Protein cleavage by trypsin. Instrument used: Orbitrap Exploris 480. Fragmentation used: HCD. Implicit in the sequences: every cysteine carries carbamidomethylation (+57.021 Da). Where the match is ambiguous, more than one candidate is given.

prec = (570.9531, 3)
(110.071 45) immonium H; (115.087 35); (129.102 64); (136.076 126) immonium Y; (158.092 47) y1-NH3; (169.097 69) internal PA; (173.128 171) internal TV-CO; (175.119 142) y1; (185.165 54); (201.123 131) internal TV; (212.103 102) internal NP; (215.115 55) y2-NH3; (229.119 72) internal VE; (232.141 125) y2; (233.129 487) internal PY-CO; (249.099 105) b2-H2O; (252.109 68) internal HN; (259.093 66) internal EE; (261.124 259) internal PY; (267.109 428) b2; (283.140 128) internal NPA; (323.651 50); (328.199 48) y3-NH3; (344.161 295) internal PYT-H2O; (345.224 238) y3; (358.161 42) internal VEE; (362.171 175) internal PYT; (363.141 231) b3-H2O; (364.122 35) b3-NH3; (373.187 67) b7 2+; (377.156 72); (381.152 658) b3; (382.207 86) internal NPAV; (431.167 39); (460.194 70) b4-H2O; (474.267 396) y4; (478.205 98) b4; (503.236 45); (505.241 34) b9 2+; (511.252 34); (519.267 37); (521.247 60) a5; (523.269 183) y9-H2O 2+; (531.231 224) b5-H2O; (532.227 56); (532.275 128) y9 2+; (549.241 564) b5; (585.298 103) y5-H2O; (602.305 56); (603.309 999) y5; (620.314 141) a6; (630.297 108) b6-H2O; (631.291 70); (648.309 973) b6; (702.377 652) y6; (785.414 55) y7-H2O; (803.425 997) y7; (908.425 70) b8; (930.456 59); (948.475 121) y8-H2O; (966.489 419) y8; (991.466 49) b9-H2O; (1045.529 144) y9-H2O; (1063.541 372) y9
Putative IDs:
* EHNPAVPYTVEEIGR (confidence 99%)
PTMs: none | Formula: C75H115N21O25 | Monoisotopic mass: 1709.8373 Da | Error: +0.1 ppm | Intensity explained: 94% | Bond coverage: 13 of 14